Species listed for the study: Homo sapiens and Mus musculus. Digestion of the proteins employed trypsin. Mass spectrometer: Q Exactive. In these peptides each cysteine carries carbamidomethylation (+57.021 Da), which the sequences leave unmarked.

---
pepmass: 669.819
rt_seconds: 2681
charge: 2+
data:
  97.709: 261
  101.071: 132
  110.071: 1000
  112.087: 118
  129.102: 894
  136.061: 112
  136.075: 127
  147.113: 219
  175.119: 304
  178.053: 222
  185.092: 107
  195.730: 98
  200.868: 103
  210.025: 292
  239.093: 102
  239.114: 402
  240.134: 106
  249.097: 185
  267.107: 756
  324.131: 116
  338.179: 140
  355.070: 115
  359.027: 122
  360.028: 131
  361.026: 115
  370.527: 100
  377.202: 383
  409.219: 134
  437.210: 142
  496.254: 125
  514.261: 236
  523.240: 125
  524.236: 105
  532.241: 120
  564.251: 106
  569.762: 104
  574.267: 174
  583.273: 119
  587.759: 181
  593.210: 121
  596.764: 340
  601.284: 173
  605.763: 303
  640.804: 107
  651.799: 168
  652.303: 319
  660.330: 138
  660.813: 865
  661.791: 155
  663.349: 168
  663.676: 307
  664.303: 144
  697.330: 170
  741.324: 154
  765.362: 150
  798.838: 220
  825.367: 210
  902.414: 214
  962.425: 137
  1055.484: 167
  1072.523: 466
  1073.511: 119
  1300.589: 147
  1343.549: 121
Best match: HEGLHNHHTEK (99%)
PTMs: none | Calculated mass: 1337.6225 Da | Intensity explained: 56% | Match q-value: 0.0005 | Cleavage: one end was not made by the enzyme | Order not fixed by the main ion series: N6-H7
Identified fragments: 147.113 is y1; 377.202 is y3; 514.261 is y4; 765.362 is y6; 902.414 is y7; 1072.523 is y9; 601.284 is y10^2; 267.107 is b2; 324.131 is b3; 437.210 is b4; 574.267 is b5; 825.367 is b7; 962.425 is b8; 532.241 is b9^2; 596.764 is b10^2; 129.102 is y1-H2O; 496.254 is y4-H2O; 1055.484 is y9-NH3; 249.097 is b2-H2O; 523.240 is b9-H2O^2; 587.759 is b10-H2O^2; 239.114 is a2; 409.219 is a4; 660.813 is parent-H2O^2; 110.071 is immonium H